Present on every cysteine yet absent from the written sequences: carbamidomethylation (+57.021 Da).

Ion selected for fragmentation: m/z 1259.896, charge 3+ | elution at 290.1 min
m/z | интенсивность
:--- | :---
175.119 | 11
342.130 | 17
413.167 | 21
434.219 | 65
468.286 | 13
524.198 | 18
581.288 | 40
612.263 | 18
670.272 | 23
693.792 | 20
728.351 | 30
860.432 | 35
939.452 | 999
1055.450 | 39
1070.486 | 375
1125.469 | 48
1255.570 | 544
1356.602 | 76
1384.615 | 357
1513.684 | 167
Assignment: EGGCSYSFGPTLVIGEPDEAAQQEGQMPNFFGMAR (prob. 0.60)
Identified fragments:
175.119 y1
434.219 y4
581.288 y5
728.351 y6
939.452 y8
1070.486 y9
1255.570 y11
1384.615 y12
342.130 EPD internal
413.167 PDEA internal
612.263 PDEAAQ internal

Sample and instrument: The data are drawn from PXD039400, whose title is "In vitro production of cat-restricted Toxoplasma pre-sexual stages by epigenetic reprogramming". Species in the dataset: Homo sapiens and Toxoplasma gondii RH. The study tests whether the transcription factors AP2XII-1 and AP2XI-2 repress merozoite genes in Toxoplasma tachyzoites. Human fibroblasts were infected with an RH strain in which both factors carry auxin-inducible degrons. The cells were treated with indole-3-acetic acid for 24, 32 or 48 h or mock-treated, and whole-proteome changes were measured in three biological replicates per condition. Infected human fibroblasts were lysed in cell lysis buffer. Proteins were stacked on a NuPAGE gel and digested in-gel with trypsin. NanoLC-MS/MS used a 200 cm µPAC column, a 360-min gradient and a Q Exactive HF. The enzyme used for digestion was trypsin. What were the spectra measured on? Q Exactive HF.